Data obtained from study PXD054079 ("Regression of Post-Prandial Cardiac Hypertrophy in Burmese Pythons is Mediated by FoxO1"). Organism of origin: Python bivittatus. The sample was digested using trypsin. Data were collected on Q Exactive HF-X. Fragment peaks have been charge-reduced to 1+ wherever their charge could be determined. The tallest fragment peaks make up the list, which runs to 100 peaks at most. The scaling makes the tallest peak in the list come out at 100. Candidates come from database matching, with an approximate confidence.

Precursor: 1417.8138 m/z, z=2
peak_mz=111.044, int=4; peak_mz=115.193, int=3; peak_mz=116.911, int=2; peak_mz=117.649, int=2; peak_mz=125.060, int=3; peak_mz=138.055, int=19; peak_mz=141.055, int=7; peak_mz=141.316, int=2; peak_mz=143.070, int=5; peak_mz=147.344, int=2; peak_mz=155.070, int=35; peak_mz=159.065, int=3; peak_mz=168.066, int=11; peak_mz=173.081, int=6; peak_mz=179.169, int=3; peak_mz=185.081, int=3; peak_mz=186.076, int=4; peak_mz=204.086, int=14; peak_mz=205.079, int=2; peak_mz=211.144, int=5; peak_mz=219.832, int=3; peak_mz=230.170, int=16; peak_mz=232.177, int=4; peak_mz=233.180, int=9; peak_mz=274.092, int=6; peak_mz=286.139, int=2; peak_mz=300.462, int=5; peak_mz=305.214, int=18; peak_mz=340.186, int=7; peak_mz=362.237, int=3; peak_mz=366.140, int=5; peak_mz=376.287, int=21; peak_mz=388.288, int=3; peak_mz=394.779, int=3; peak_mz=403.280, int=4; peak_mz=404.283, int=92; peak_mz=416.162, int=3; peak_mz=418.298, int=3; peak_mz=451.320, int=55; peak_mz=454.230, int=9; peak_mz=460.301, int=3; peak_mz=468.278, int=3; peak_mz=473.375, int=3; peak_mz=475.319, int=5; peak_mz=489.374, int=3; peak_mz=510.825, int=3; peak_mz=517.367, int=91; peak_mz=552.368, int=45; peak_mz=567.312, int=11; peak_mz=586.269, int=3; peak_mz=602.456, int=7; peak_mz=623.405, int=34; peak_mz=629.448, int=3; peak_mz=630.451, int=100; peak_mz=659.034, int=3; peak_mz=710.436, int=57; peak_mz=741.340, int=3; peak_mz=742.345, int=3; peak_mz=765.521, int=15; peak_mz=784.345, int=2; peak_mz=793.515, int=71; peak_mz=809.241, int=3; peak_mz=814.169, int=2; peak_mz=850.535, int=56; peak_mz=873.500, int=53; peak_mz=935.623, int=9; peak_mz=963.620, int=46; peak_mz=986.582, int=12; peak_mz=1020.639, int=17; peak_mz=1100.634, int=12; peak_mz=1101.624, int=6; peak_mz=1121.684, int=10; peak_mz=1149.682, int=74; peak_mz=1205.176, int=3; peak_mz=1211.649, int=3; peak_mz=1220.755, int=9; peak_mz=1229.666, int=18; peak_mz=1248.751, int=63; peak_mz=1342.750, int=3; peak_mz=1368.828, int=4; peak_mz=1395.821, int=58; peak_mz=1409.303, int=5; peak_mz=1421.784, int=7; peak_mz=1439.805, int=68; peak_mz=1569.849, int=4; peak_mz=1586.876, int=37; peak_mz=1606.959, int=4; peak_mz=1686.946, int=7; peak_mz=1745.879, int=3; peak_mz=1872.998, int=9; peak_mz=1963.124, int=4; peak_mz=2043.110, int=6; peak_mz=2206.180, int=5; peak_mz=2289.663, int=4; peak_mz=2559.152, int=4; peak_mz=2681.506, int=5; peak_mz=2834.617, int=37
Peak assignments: 451.320: y1 +K[TMTpro] | 552.368: y2 +T | 623.405: y3 +A | 710.436: y4 +S | 873.500: y5 +Y | 986.582: y6 +I | 1100.634: y7 +N | 1229.666: y8 +E | 1342.750: y9 +I | 1439.805: y10 +P | 1586.876: y11 +F | 404.283: b1 +[TMTpro]-V | 517.367: b2 +L | 630.451: b3 +L | 793.515: b4 +Y | 850.535: b5 +G | 963.620: b6 +L | 1020.639: b7 +G | 1149.682: b8 +E | 1248.751: b9 +V | 1395.821: b10 +F | 1211.649: y8-18 | 1421.784: y10-18 | 1569.849: y11-17 | 376.287: a1 | 489.374: a2 | 602.456: a3 | 765.521: a4 | 935.623: a6 | 1121.684: a8 | 1220.755: a9 | 1409.303: p-17(2+) | 2834.617: p | 211.144: int. PI | 286.139: int. GEV | 340.186: int. PIE | 454.230: int. PIEN | 567.312: int. PIENI | 305.214: whole tag | 1101.624: y7+i
Peptide call: [TMTpro]-VLLYGLGEVFPIENIYSATK[TMTpro]
Confidence in the match: confident
Formula: C122[13C]14H214N24[15N]4O36
Precursor mass error: +0.1 ppm
Bond coverage: 19 of 19